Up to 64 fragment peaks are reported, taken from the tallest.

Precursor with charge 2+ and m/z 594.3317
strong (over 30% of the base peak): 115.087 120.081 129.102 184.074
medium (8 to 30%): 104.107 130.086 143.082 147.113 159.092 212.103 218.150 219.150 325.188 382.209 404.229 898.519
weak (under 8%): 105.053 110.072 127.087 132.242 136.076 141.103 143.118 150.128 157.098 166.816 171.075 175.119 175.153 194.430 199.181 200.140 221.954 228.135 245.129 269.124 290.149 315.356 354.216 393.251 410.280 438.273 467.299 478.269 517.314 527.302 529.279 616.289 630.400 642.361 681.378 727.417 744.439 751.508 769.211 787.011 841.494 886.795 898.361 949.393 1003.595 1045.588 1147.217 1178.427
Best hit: (carb)-VFGPNLLWAK - confident
PTMs: carbamylation on the N-terminus
Mass error: -0.9 ppm
Cleavages seen: 9 of 9
Protein match: Rho GTPase-activating protein 1 (ARHGAP1, Q07960)
Peak labels:
m/z 147.113: y1
m/z 218.150: y2
m/z 404.229: y3
m/z 517.314: y4
m/z 630.400: y5
m/z 744.439: y6
m/z 841.494: y7
m/z 898.519: y8
m/z 1045.588: y9
m/z 143.082: b1
m/z 290.149: b2
m/z 129.102: y1-H2O
m/z 130.086: y1-NH3
m/z 200.140: y2-H2O
m/z 727.417: y6-NH3
m/z 115.087: a1
m/z 212.103: int PN
m/z 228.135: int NL
m/z 269.124: int GPN
m/z 325.188: int PNL
m/z 382.209: int GPNL
m/z 438.273: int PNLL
m/z 527.302: int NLLW
m/z 120.081: imm(F)
m/z 159.092: imm(W)

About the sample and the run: Organism: Homo sapiens. The sample: clinical group: histologically normal; time: adult; material: monocytes; extract: basic reversed-phase peptide fractionation; method: basic reversed-phase fractionation, LTQ Orbitrap Velos; fraction: 03. Precursor fragmentation: HCD.